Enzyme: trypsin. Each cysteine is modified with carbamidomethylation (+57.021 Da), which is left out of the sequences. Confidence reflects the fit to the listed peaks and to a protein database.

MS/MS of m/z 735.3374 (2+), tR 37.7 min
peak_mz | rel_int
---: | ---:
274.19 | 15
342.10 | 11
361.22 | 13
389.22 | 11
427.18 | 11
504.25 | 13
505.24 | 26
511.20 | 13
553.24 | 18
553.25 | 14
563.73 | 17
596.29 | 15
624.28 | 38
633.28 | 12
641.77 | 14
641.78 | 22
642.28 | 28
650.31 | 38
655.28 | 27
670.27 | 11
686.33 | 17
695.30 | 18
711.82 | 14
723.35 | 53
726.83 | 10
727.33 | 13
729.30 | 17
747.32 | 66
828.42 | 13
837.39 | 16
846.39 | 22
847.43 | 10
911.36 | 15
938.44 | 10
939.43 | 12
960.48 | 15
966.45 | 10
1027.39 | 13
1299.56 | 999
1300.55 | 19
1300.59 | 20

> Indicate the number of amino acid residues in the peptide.
Number of residues: 12.

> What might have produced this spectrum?
GLPY[+79.9663]LVNEDDVR
Est. probability: 99%

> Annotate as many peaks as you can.
274.19: y2+
389.22: y3+
504.25: y4+
511.20: b4+
596.29: a5+
624.28: b5+
633.28: y5+
641.77: y10-NH3++
723.35: b6+
726.83: precursor-NH3++
727.33: precursor-NH3++ 13C
729.30: y6-H2O+
747.32: y6+
837.39: b7+
846.39: y7+
1299.56: y10+

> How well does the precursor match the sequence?
By calculation the m/z is 735.3372, which means an error of +0.2 ppm.

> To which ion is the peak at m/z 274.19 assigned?
At m/z 274.19: y2+, corresponding to the last 2 residues (VR), charge 1+.